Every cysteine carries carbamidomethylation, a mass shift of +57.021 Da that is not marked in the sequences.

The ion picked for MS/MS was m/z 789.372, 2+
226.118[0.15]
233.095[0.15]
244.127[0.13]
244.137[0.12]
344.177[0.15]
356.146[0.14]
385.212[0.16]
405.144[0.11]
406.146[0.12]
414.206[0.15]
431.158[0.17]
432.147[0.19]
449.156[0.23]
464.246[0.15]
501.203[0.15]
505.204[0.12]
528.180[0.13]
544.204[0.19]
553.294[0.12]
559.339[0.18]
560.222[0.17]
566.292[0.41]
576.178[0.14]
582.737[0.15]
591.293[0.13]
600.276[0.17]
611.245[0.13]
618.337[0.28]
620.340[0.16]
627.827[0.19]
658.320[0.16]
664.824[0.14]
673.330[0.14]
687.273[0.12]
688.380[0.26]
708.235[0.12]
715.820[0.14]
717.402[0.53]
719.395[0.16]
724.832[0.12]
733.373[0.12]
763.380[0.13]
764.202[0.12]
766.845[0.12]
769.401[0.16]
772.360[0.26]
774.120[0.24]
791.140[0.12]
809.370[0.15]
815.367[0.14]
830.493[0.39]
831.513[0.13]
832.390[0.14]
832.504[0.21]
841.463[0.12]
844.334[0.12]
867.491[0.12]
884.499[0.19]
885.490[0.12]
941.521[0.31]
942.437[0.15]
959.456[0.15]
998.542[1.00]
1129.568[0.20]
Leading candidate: TMSEMGGPVEDLIAK
ID confidence: 0.90
Modified residues: none
Formula: C66H112N16O24S2
Monoisotopic mass: 1576.7477 Da
Share of listed intensity explained: 22%
Cleavages seen: 6 of 14
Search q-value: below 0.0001
Order not shown by the fragments: T1-M2, S3-M5, P8-V9, D11-K15
Explained peaks:
226.118[0.15] [n/a]
233.095[0.15] [b2]
244.127[0.13] [n/a]
244.137[0.12] [n/a]
344.177[0.15] [n/a]
356.146[0.14] [n/a]
385.212[0.16] [n/a]
405.144[0.11] [n/a]
406.146[0.12] [n/a]
414.206[0.15] [n/a]
431.158[0.17] [b4-H2O]
432.147[0.19] [n/a]
449.156[0.23] [n/a]
464.246[0.15] [n/a]
501.203[0.15] [n/a]
505.204[0.12] [n/a]
528.180[0.13] [n/a]
544.204[0.19] [n/a]
553.294[0.12] [n/a]
559.339[0.18] [y5]
560.222[0.17] [n/a]
566.292[0.41] [n/a]
576.178[0.14] [n/a]
582.737[0.15] [n/a]
591.293[0.13] [n/a]
600.276[0.17] [n/a]
611.245[0.13] [n/a]
618.337[0.28] [n/a]
620.340[0.16] [n/a]
627.827[0.19] [n/a]
658.320[0.16] [n/a]
664.824[0.14] [y13-NH3(2+)]
673.330[0.14] [y13(2+)]
687.273[0.12] [n/a]
688.380[0.26] [y6]
708.235[0.12] [n/a]
715.820[0.14] [n/a]
717.402[0.53] [n/a]
719.395[0.16] [n/a]
724.832[0.12] [n/a]
733.373[0.12] [n/a]
763.380[0.13] [n/a]
764.202[0.12] [n/a]
766.845[0.12] [n/a]
769.401[0.16] [n/a]
772.360[0.26] [n/a]
774.120[0.24] [n/a]
791.140[0.12] [n/a]
809.370[0.15] [n/a]
815.367[0.14] [n/a]
830.493[0.39] [n/a]
831.513[0.13] [n/a]
832.390[0.14] [n/a]
832.504[0.21] [n/a]
841.463[0.12] [n/a]
844.334[0.12] [n/a]
867.491[0.12] [n/a]
884.499[0.19] [y8]
885.490[0.12] [n/a]
941.521[0.31] [y9]
942.437[0.15] [n/a]
959.456[0.15] [n/a]
998.542[1.00] [y10]
1129.568[0.20] [n/a]
Likely interfering peptide: GSVDSNWIVGATLEK, charge 2, m/z 788.40; its peaks: b3 244.127, b6 560.222, y6 618.337, y7 717.402, y8 830.493

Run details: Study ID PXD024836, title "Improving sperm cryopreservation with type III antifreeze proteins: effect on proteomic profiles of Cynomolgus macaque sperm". Sample conditions: organism: Macaca fascicularis; material: sperm. The enzyme used for digestion was trypsin. Instrument used: timsTOF Pro.